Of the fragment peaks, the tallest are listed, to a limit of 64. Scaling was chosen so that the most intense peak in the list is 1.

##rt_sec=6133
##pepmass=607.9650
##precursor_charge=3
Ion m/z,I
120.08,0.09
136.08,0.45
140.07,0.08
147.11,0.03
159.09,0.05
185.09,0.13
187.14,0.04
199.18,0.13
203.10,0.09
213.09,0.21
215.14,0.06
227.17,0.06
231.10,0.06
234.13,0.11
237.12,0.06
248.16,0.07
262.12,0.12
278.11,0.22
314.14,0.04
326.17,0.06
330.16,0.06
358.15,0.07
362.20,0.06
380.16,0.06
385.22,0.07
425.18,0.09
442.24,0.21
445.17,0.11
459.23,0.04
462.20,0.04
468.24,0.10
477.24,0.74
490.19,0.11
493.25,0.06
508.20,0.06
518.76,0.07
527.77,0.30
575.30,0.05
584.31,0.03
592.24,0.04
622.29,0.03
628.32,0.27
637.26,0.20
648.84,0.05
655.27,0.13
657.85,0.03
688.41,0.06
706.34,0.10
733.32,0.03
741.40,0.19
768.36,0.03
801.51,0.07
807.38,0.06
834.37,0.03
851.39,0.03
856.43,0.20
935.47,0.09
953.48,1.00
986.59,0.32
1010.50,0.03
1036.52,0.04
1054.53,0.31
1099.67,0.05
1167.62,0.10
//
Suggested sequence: ETYNFLTPDLWGHTK (0.99)
PTMs: none | Chemical formula: C85H120N20O25 | Error: -0.1 ppm | Bonds covered: 12 of 14 | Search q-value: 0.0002 | Measured neutral mass: 1820.873 Da
Peak assignments: 120.08 immonium F; 136.08 immonium Y; 147.11 y1; 159.09 immonium W; 187.14 internal LT-CO; 203.10 a2; 213.09 b2-H2O; 215.14 internal LT; 231.10 b2; 248.16 y2; 278.11 internal YN; 326.17 internal PDL; 362.20 y6-H2O(2+); 385.22 y3; 425.18 internal YNF; 442.24 y4; 468.24 y8-H2O(2+); 477.24 y8(2+); 490.19 b4-H2O; 508.20 b4; 518.76 y9-H2O(2+); 527.77 y9(2+); 575.30 y10-H2O(2+); 584.31 y10(2+); 628.32 y5; 637.26 b5-H2O; 648.84 y11-H2O(2+); 655.27 b5; 657.85 y11(2+); 741.40 y6; 768.36 b6; 851.39 b7-H2O; 856.43 y7; 935.47 y8-H2O; 953.48 y8; 1036.52 y9-H2O; 1054.53 y9; 1167.62 y10

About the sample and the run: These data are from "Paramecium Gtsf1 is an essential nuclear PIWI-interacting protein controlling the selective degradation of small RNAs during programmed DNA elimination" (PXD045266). The sample is from Paramecium triaurelia. Sample conditions: strain: 51; material: whole cells; time: about 1.5 h before onset of autogamy; extract: anti-FLAG immunoprecipitation. The proteins underwent trypsin digestion. What were the spectra measured on? LTQ Orbitrap Elite.